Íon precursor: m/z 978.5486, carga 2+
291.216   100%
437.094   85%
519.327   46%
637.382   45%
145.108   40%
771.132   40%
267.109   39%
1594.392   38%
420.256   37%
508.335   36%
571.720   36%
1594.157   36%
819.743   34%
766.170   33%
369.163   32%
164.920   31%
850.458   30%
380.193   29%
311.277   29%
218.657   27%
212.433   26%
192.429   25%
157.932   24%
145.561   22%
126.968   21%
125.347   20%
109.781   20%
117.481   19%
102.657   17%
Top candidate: [iTRAQ4plex]-LLHEVQELTTEVEK[iTRAQ4plex]
Certainty: 90%
Lower-ranked matches: n/a
Explained intensity: 36%
Bonds covered: 6 of 13
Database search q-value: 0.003
Protein's organism: Mus musculus
Precursor neutral mass: 1955.083 Da
Ion assignments: 145.108: whole tag, 291.216: y1, 380.193: int LHE, 420.256: y2, 508.335: b3, 519.327: y3, 637.382: b4, 850.458: y6

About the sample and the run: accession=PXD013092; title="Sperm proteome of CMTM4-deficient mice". The sample was taken from Mus musculus. The proteins underwent trypsin digestion. MS instrument: Q Exactive.